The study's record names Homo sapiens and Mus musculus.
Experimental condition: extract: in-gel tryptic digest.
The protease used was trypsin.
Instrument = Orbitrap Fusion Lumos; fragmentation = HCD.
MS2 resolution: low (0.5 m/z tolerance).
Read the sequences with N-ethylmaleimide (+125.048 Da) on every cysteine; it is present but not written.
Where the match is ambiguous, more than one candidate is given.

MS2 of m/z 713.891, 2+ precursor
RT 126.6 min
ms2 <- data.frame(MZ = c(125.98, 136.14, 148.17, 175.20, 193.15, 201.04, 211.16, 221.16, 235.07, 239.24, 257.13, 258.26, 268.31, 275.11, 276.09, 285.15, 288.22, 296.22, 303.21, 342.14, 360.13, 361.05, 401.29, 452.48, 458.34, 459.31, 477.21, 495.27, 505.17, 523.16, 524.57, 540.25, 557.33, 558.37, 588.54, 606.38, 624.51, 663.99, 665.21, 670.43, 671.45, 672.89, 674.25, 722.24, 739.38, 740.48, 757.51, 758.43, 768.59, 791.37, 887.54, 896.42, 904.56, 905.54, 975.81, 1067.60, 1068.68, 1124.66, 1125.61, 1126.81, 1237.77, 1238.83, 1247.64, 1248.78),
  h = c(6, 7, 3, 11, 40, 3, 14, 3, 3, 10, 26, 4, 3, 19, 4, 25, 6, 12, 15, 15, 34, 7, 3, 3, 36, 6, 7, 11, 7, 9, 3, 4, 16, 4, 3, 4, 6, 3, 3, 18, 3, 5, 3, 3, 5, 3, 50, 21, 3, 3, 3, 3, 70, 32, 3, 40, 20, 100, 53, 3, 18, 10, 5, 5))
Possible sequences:
  [Acetyl]-M[Oxidation]LGYFSLVGLLR - 75%
  other - 25%
Identified fragments:
  175.20 y1
  288.22 y2
  401.29 y3
  458.34 y4
  557.33 y5
  670.43 y6
  757.51 y7
  904.56 y8
  1067.60 y9
  1124.66 y10
  1237.77 y11
  303.21 b2
  360.13 b3
  523.16 b4
  887.54 y8-NH3
  285.15 b2-H2O
  342.14 b3-H2O
  505.17 b4-H2O
  275.11 a2
  495.27 a4
  136.14 Imm-Y
  361.05 b3 isotope
  459.31 y4 isotope
  558.37 y5 isotope
  671.45 y6 isotope
  758.43 y7 isotope
  905.54 y8 isotope
  1068.68 y9 isotope
  1125.61 y10 isotope
  1238.83 y11 isotope